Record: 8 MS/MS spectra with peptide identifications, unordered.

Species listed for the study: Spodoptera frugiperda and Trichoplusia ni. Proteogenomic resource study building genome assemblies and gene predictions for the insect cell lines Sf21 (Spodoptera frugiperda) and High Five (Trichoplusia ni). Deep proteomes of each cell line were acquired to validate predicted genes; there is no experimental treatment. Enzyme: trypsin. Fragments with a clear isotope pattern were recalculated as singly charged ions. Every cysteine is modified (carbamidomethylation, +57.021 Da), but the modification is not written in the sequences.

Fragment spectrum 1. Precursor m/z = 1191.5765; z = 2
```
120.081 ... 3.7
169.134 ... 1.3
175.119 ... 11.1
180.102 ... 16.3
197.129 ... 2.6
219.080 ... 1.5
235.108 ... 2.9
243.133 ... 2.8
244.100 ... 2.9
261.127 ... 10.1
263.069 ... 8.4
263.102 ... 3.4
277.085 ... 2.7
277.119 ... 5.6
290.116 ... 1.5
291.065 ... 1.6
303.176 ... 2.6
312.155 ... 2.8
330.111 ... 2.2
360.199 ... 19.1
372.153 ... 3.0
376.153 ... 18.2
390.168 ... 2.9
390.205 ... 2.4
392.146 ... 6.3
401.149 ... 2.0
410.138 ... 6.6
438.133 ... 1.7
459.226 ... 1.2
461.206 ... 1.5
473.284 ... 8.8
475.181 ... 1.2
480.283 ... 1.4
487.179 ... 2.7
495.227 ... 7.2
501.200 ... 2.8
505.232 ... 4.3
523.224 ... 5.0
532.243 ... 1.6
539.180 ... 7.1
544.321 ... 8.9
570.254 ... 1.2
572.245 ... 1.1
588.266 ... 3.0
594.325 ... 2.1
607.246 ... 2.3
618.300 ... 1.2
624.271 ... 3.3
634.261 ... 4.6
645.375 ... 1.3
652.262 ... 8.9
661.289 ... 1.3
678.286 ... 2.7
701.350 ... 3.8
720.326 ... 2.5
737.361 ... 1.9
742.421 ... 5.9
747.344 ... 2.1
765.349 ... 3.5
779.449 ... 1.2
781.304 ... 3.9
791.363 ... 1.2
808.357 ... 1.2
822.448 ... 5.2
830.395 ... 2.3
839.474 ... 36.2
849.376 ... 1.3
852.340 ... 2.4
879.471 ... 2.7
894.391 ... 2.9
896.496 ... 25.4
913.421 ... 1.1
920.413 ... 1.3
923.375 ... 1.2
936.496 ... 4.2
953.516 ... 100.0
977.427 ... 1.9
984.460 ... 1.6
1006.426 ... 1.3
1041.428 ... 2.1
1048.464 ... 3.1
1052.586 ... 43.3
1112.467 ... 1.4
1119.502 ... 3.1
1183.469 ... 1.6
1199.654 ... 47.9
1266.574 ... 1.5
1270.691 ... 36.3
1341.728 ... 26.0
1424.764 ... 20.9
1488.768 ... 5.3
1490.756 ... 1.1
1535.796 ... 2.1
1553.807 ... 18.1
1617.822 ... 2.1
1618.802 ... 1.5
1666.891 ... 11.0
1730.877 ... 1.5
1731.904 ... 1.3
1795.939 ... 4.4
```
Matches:
- LM(ox)DFELEM(ox)AAFVGGPPTALGQR: 99%
Backbone bonds with an ion: 20 of 21
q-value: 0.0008
Fragment matches:
mz,ion
120.081,immonium F
175.119,y1+
197.129,b2-CH4SO+
219.080,int. M(ox)A
235.108,int. DF-CO
243.133,int. EL
261.127,b2+
263.069,int. M(ox)D
263.102,int. DF
277.085,int. EM(ox)
277.119,int. FE
290.116,int. M(ox)AA
303.176,y2+
312.155,b3-CH4SO+
360.199,y3+
376.153,b3+
390.168,int. LEM(ox)
390.205,int. FEL
392.146,int. DFE
410.138,int. M(ox)DF
459.226,b4-CH4SO+
461.206,int. LEM(ox)A
473.284,y4+
480.283,int. PPTAL
495.227,a4+
505.232,int. DFEL
523.224,b4+
539.180,int. M(ox)DFE
544.321,y5+
588.266,b5-CH4SO+
624.271,a5+
634.261,b5-H2O+
645.375,y6+
652.262,b5+
701.350,b6-CH4SO+
742.421,y7+
747.344,b6-H2O+
765.349,b6+
822.448,y8-NH3+
830.395,b7-CH4SO+
839.474,y8+
879.471,y9-NH3+
894.391,b7+
896.496,y9+
936.496,y10-NH3+
953.516,y10+
977.427,b8-CH4SO+
1041.428,b8+
1048.464,b9-CH4SO+
1052.586,y11+
1112.467,b9+
1119.502,b10-CH4SO+
1199.654,y12+
1266.574,b11-CH4SO+
1270.691,y13+
1341.728,y14+
1424.764,y15-CH4SO+
1488.768,y15+
1553.807,y16-CH4SO+
1666.891,y17-CH4SO+
1730.877,y17+
1795.939,y18-CH4SO+

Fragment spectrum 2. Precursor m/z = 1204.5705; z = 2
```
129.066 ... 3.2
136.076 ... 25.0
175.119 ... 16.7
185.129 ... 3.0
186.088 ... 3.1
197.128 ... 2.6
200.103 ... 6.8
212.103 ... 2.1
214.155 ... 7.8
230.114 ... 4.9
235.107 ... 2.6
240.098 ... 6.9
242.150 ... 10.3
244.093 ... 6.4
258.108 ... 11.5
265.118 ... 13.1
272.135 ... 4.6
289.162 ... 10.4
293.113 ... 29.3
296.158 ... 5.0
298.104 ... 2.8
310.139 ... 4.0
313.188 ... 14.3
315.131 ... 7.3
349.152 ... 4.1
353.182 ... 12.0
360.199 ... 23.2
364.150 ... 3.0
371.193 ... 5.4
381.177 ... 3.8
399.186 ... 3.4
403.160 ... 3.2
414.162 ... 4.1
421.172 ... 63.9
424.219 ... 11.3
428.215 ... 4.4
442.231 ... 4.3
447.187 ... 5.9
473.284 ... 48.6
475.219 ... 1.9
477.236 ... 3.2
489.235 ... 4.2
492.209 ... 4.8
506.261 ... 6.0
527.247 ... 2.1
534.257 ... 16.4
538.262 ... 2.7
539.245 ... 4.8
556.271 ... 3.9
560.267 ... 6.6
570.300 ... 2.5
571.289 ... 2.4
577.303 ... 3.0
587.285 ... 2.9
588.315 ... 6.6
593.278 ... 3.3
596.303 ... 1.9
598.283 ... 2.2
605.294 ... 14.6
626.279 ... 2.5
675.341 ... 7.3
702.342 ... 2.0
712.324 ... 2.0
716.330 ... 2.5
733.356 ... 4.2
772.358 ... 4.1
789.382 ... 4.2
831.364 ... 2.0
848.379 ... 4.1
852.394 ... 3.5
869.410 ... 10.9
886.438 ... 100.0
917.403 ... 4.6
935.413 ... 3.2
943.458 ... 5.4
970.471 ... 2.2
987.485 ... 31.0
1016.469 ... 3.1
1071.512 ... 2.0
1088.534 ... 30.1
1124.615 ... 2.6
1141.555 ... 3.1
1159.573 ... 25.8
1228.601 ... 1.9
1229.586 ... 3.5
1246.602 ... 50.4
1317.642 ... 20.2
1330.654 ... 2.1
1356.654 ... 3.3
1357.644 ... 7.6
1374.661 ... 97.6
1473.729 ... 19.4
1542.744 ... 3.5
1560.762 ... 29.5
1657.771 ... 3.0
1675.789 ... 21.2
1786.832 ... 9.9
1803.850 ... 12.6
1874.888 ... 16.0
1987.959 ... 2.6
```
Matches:
- YEQLAQDSVGASATTPNSDIANR: 99%
Backbone bonds with an ion: 21 of 22
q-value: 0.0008
Fragment matches:
mz,ion
129.066,int. GA
136.076,immonium Y
175.119,y1+
185.129,int. LA
186.088,int. AN
200.103,int. AQ
212.103,int. PN
214.155,int. QL-CO
230.114,int. ASA
240.098,int. EQ-H2O
242.150,int. QL
244.093,int. QD
258.108,int. EQ
265.118,a2+
272.135,y2-NH3+
289.162,y2+
293.113,b2+
313.188,int. QLA
315.131,int. AQD
353.182,int. EQL-H2O
360.199,y3+
371.193,int. EQL
403.160,b3-H2O+
414.162,int. PNSD
421.172,b3+
428.215,int. LAQD
442.231,int. EQLA
473.284,y4+
506.261,a4+
527.247,int. PNSDI
534.257,b4+
570.300,y5-H2O+
571.289,y5-NH3+
587.285,b5-H2O+
588.315,y5+
598.283,int. PNSDIA
605.294,b5+
675.341,y6+
716.330,b6-NH3+
733.356,b6+
772.358,y7-NH3+
789.382,y7+
848.379,b7+
869.410,y8-NH3+
886.438,y8+
917.403,b8-H2O+
935.413,b8+
987.485,y9+
1016.469,b9-H2O+
1071.512,y10-NH3+
1088.534,y10+
1141.555,y11-H2O+
1159.573,y11+
1228.601,y12-H2O+
1229.586,y12-NH3+
1246.602,y12+
1317.642,y13+
1356.654,y14-H2O+
1357.644,y14-NH3+
1374.661,y14+
1473.729,y15+
1542.744,y16-H2O+
1560.762,y16+
1657.771,y17-H2O+
1675.789,y17+
1786.832,y18-NH3+
1803.850,y18+
1874.888,y19+
1987.959,y20+

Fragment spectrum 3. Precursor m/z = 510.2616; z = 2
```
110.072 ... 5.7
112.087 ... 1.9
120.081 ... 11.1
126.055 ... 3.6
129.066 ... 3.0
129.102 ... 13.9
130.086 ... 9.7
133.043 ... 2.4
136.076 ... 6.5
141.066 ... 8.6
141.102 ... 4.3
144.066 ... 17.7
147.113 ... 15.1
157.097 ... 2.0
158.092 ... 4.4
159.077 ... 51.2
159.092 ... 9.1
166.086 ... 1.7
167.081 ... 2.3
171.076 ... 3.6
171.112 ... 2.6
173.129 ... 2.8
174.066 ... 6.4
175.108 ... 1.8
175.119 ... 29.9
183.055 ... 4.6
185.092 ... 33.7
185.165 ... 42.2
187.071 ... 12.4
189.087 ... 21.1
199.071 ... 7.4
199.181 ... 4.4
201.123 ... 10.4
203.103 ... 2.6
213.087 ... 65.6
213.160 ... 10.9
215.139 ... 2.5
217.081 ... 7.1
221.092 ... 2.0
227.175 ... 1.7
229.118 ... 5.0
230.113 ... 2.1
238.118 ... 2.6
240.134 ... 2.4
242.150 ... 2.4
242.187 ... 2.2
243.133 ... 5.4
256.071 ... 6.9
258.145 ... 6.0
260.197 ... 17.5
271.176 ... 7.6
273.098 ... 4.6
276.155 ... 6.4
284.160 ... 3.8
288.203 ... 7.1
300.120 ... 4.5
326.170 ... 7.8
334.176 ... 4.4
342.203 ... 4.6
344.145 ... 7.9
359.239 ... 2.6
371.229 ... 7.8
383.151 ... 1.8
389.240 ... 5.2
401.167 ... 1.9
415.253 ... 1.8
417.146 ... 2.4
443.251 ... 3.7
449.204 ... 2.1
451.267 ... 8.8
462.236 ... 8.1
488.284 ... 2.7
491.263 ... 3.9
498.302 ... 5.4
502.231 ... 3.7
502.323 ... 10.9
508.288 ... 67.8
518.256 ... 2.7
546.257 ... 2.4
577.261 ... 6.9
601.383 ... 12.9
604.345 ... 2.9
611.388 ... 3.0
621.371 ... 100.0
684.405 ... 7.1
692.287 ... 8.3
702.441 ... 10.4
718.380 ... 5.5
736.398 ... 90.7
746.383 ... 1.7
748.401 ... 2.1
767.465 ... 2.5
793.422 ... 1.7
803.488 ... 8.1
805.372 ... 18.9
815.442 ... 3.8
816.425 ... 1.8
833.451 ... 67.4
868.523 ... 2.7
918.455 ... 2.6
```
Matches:
- DAPDLGYIR: 99%
Backbone bonds with an ion: 7 of 8
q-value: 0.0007
Fragment matches:
mz,ion
112.087,immonium R-NH3
136.076,immonium Y
158.092,y1-NH3+
159.077,a2+
171.112,int. LG
175.119,y1+
185.092,int. PD-CO
187.071,b2+
201.123,int. DL-CO
213.087,int. PD
221.092,int. GY
229.118,int. DL
271.176,y2-NH3+
288.203,y2+
326.170,int. PDL
334.176,int. LGY
449.204,int. DLGY
451.267,y3+
491.263,y4-NH3+
508.288,y4+
546.257,int. PDLGY
604.345,y5-NH3+
621.371,y5+
736.398,y6+
815.442,y7-H2O+
816.425,y7-NH3+
833.451,y7+

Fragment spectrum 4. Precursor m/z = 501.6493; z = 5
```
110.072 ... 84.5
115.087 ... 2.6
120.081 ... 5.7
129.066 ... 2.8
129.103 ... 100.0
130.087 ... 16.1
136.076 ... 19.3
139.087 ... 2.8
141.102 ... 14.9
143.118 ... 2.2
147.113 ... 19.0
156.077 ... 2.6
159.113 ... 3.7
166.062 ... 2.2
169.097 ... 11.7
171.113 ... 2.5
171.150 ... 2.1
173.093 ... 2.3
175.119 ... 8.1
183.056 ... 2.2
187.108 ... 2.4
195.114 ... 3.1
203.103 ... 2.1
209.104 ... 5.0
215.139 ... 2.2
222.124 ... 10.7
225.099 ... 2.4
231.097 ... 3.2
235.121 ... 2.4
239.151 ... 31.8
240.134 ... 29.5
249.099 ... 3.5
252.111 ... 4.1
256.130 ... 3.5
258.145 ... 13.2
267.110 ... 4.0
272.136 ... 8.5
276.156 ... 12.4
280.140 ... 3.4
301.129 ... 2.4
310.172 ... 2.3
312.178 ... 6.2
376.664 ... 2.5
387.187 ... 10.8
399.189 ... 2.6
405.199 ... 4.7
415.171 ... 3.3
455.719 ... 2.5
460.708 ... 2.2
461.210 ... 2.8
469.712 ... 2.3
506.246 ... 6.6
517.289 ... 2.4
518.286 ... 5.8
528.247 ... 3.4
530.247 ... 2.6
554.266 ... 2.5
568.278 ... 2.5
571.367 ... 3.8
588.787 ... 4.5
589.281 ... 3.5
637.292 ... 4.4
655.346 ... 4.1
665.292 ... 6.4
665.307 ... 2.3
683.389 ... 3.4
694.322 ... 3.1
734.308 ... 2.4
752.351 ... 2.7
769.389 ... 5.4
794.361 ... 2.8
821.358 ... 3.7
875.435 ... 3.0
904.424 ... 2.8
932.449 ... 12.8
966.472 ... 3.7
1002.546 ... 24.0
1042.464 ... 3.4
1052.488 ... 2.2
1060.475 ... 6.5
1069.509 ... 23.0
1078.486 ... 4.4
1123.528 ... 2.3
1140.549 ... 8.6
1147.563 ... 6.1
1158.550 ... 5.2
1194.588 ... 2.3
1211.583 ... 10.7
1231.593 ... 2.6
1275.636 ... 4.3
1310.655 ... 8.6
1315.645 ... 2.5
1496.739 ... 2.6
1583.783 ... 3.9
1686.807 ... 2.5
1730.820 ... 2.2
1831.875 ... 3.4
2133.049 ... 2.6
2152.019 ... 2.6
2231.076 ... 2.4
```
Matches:
- QKPATEEHSSVVAAHYNHLEEK: 99%
Backbone bonds with an ion: 13 of 21
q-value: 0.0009
Fragment matches:
mz,ion
110.072,immonium H
129.103,y1-H2O+
130.087,y1-NH3+
136.076,immonium Y
143.118,int. VA-CO
147.113,y1+
159.113,int. SV-CO
169.097,b3-NH3++
171.113,int. VA
173.093,int. AT
187.108,int. SV
203.103,y3++
209.104,int. AH
225.099,int. HS
231.097,int. TE
239.151,b2-H2O+
240.134,b2-NH3+
249.099,int. EH-H2O
252.111,int. NH
258.145,y2-H2O+
267.110,int. EH
276.156,y2+
280.140,int. AAH
301.129,int. HY
387.187,y3-H2O+
399.189,int. PATE
405.199,y3+
415.171,int. HYN
518.286,y4+
588.787,b11-H2O++
589.281,b11-NH3++
655.346,b6+
665.292,int. PATEEH
752.351,y6-NH3+
769.389,y6+
904.424,b8-NH3+
932.449,y7+
1052.488,y8-NH3+
1069.509,y8+
1078.486,b10-NH3+
1123.528,y9-NH3+
1140.549,y9+
1194.588,b11+
1211.583,y10+
1275.636,b12-H2O+
1310.655,y11+
1496.739,y13+
1583.783,y14+
1831.875,b17-H2O+

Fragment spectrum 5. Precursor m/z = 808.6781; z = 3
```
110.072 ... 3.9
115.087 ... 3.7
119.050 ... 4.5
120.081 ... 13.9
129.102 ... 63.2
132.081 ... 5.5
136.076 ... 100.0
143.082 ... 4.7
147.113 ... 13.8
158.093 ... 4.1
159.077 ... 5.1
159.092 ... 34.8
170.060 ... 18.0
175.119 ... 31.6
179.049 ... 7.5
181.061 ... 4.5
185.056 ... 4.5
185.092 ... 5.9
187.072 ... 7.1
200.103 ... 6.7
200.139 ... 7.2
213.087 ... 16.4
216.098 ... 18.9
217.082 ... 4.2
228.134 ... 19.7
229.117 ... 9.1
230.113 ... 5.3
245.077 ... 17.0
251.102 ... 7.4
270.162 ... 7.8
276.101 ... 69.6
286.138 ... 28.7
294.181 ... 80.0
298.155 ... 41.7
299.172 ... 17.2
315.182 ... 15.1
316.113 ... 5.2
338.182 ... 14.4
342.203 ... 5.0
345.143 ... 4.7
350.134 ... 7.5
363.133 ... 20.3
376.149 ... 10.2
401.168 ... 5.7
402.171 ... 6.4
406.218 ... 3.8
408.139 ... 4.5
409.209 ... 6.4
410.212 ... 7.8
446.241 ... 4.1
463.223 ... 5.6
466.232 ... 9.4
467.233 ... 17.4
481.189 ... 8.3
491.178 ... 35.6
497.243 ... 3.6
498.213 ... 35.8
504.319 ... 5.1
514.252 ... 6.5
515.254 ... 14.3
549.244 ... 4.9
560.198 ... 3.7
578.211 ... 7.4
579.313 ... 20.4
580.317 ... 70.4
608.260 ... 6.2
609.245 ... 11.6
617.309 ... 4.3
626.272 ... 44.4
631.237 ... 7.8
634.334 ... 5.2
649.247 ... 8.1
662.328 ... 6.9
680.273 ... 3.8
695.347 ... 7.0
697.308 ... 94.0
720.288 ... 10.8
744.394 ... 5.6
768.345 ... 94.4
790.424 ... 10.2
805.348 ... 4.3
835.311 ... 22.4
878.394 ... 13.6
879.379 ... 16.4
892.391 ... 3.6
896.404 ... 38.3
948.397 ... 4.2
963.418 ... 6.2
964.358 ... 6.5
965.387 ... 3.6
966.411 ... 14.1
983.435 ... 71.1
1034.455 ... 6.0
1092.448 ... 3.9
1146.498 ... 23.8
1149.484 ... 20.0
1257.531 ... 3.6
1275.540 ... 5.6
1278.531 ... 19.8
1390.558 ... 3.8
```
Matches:
- WKPDYDSAADEYSQAAQCYR: 99%
Backbone bonds with an ion: 15 of 19
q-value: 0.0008
Fragment matches:
mz,ion
115.087,int. AA-CO
136.076,immonium Y
143.082,int. AA
158.093,b2++
159.077,int. SA
159.092,immonium W
175.119,y1+
185.092,int. PD-CO
187.072,int. AD
200.103,int. QA
213.087,int. PD
216.098,int. SQ
217.082,int. DE-CO
230.113,int. SAA
245.077,int. DE
251.102,int. YS
298.155,b2-NH3+
315.182,b2+
316.113,int. ADE
338.182,y2+
345.143,int. DSAA
376.149,int. PDY
408.139,int. DEY
481.189,y3-NH3+
491.178,int. PDYD
498.213,y3+
578.211,int. PDYDS
608.260,y4-H2O+
609.245,y4-NH3+
626.272,y4+
649.247,int. PDYDSA
697.308,y5+
768.345,y6+
805.348,b6+
879.379,y7-NH3+
892.391,b7+
896.404,y7+
963.418,b8+
966.411,y8-NH3+
983.435,y8+
1034.455,b9+
1146.498,y9+
1149.484,b10+
1257.531,y10-H2O+
1275.540,y10+
1278.531,b11+
1390.558,y11+

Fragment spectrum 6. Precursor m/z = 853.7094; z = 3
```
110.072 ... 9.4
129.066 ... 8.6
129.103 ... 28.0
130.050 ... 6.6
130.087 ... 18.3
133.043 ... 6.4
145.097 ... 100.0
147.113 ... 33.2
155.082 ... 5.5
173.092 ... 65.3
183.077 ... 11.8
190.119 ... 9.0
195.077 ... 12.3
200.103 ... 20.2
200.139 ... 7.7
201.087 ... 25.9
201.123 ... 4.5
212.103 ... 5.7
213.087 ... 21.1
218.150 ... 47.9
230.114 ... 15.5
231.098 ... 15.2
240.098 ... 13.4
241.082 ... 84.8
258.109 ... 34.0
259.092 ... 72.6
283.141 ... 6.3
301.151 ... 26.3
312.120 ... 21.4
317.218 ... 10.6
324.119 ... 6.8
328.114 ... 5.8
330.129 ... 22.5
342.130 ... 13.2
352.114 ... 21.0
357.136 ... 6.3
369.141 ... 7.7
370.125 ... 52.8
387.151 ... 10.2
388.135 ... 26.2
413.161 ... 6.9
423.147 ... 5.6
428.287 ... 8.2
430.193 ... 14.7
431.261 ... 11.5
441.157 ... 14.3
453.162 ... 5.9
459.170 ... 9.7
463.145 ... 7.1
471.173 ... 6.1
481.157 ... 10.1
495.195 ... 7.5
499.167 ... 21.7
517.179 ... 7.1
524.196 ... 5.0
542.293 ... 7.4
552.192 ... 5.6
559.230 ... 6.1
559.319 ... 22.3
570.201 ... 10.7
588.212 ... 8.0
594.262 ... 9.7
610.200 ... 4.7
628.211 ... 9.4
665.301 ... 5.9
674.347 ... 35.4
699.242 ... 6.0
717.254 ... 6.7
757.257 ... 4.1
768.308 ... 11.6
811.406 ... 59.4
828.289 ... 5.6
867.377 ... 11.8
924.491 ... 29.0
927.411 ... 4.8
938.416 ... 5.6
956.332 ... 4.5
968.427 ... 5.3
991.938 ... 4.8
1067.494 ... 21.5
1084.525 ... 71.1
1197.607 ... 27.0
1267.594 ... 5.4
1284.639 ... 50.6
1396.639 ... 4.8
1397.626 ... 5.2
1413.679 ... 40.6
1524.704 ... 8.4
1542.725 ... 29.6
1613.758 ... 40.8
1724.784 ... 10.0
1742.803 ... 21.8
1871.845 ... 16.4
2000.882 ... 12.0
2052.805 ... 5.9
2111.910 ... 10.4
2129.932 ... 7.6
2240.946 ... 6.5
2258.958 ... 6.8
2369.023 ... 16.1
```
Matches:
- TAQEEEEEAEESICLHDQNVAK: 99%
Backbone bonds with an ion: 20 of 21
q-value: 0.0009
Fragment matches:
mz,ion
110.072,immonium H
129.103,y1-H2O+
130.087,y1-NH3+
133.043,immonium C(cam)
145.097,a2+
147.113,y1+
155.082,b2-H2O+
173.092,b2+
183.077,int. EA-H2O
200.103,int. AQ
200.139,y2-H2O+
201.087,int. EA
201.123,y2-NH3+
218.150,y2+
230.114,int. QE-CO
231.098,int. EE-CO
240.098,int. QE-H2O
241.082,int. EE-H2O
258.109,int. QE
259.092,int. EE
283.141,b3-H2O+
301.151,b3+
312.120,int. EEA-H2O
317.218,y3+
330.129,int. EEA
369.141,int. QEE-H2O
370.125,int. EEE-H2O
387.151,int. QEE
388.135,int. EEE
430.193,b4+
431.261,y4+
459.170,int. EEEA
495.195,int. HDQN
517.179,int. EEEE
542.293,y5-NH3+
559.319,y5+
674.347,y6+
811.406,y7+
924.491,y8+
991.938,y17-H2O++
1067.494,y9-NH3+
1084.525,y9+
1197.607,y10+
1284.639,y11+
1413.679,y12+
1524.704,y13-H2O+
1542.725,y13+
1613.758,y14+
1724.784,y15-H2O+
1742.803,y15+
1871.845,y16+
2000.882,y17+
2111.910,y18-H2O+
2129.932,y18+
2240.946,y19-H2O+
2258.958,y19+
2369.023,y20-H2O+

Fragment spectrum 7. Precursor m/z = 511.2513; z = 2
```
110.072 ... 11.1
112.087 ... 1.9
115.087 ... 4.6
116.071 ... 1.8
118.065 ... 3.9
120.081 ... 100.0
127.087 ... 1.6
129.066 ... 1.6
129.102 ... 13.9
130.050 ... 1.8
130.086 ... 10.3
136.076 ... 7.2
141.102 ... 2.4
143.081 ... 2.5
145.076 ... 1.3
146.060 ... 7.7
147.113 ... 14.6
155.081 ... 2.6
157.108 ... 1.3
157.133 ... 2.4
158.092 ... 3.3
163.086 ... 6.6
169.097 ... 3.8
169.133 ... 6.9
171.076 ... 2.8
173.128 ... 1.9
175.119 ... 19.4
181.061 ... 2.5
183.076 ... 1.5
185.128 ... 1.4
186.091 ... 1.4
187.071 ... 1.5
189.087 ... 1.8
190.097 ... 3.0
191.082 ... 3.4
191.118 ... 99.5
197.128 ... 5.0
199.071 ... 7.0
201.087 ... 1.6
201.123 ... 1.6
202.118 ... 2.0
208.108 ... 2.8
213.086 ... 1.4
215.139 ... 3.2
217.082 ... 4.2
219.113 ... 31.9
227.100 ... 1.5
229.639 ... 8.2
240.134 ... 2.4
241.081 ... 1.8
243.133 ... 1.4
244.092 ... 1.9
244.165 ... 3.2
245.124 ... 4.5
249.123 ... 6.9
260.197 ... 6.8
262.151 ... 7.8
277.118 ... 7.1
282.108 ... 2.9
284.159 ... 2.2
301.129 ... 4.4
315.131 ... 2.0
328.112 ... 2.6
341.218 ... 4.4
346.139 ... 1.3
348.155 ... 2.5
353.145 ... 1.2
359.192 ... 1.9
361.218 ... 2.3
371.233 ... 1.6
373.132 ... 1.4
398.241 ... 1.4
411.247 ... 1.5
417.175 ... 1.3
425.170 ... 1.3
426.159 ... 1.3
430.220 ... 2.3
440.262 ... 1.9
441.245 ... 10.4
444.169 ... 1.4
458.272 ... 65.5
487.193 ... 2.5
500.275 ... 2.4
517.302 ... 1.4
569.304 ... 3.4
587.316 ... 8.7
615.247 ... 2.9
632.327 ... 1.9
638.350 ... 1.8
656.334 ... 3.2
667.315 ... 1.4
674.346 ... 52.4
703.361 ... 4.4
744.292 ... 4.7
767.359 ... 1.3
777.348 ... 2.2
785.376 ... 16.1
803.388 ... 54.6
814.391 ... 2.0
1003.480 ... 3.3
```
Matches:
- AFESEPVSR: 99%
Backbone bonds with an ion: 7 of 8
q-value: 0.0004
Fragment matches:
mz,ion
112.087,immonium R-NH3
120.081,immonium F
157.108,y1-H2O+
158.092,y1-NH3+
169.133,int. PV-CO
175.119,y1+
189.087,int. ES-CO
191.118,a2+
197.128,int. PV
199.071,int. ES-H2O
217.082,int. ES
219.113,b2+
229.639,y4++
245.124,y2-NH3+
249.123,int. FE-CO
262.151,y2+
277.118,int. FE
284.159,int. PVS
348.155,b3+
361.218,y3+
417.175,b4-H2O+
440.262,y4-H2O+
441.245,y4-NH3+
458.272,y4+
569.304,y5-H2O+
587.316,y5+
656.334,y6-H2O+
674.346,y6+
785.376,y7-H2O+
803.388,y7+

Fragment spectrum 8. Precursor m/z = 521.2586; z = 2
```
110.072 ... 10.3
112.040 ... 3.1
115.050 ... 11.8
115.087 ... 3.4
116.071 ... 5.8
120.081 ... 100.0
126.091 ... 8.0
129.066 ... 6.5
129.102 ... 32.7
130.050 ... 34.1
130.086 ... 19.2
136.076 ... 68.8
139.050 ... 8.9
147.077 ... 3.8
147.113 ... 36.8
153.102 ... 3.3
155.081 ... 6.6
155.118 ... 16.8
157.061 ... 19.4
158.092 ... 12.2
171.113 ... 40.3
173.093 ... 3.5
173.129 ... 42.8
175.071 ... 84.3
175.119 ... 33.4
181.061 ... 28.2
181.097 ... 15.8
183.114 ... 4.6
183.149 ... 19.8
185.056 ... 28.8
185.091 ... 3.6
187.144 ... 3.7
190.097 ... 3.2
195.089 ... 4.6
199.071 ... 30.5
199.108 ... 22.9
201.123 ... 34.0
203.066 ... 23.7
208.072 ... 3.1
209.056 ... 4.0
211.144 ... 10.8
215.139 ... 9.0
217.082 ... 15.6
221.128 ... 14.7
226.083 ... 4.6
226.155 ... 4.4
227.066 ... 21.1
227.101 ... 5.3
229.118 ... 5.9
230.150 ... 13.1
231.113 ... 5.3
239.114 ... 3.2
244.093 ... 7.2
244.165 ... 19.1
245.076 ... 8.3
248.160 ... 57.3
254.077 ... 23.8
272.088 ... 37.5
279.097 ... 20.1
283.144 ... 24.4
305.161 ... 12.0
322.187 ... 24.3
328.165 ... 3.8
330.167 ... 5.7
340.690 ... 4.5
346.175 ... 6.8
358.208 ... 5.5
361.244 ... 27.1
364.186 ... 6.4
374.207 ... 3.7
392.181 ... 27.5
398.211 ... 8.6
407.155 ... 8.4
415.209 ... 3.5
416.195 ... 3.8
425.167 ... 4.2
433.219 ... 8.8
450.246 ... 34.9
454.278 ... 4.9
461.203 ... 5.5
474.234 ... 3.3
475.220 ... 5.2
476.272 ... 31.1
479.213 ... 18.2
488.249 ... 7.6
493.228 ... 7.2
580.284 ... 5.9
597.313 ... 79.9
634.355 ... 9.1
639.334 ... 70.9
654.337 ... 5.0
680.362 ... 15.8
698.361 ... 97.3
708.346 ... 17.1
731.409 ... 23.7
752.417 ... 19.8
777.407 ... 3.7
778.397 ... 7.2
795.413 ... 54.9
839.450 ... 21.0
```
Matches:
- DSSLYDITK: 99%
Backbone bonds with an ion: 7 of 8
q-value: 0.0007
Fragment matches:
mz,ion
129.102,y1-H2O+
130.086,y1-NH3+
136.076,immonium Y
147.113,y1+
175.071,a2+
185.056,b2-H2O+
203.066,b2+
230.150,y2-H2O+
248.160,y2+
272.088,b3-H2O+
330.167,int. DIT
346.175,int. SLY-H2O
361.244,y3+
364.186,int. SLY
392.181,int. LYD
476.272,y4+
479.213,int. SLYD
493.228,int. YDIT
639.334,y5+
752.417,y6+
839.450,y7+